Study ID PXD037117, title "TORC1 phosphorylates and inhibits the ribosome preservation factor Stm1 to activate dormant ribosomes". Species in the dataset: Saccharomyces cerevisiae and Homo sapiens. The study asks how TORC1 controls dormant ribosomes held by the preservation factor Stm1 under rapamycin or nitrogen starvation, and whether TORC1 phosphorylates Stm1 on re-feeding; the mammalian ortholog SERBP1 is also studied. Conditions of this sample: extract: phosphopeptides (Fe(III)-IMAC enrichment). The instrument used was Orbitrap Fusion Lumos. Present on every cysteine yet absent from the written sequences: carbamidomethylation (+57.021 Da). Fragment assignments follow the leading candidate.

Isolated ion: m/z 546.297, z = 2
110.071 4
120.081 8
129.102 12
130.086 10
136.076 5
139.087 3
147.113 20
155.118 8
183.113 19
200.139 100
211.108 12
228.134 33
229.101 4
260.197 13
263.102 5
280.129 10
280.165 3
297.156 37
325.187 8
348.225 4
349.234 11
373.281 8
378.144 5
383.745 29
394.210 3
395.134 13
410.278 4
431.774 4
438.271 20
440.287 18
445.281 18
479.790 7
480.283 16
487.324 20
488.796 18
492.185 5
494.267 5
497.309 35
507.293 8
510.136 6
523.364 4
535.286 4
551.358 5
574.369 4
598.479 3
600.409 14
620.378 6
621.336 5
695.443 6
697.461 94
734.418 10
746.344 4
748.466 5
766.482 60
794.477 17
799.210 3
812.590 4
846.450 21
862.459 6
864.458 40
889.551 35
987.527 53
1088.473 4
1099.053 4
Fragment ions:
  129.102 y1-H2O
  130.086 y1-NH3
  147.113 y1
  200.139 a2
  211.108 b2-NH3
  228.134 b2
  260.197 y2
  297.156 b3-H3PO4
  325.187 internal PIN
  349.234 y6²⁺
  373.281 y3
  378.144 internal LS(ph)P
  383.745 y7-H3PO4²⁺
  394.210 b4-H3PO4
  395.134 b3
  438.271 internal PINL
  440.287 y8-H3PO4²⁺
  487.324 y4
  492.185 b4
  497.309 parent-H3PO4²⁺
  507.293 b5-H3PO4
  551.358 internal PINLL
  600.409 y5
  621.336 b6-H3PO4
  697.461 y6
  734.418 b7-H3PO4
  766.482 y7-H3PO4
  846.450 y7-H2O
  864.458 y7
Best match: NLS(ph)PINLLK
Match probability: 0.99
Close rivals: none
Chemical formula: C46H83N12O16P
Order taken from the database: N1-L2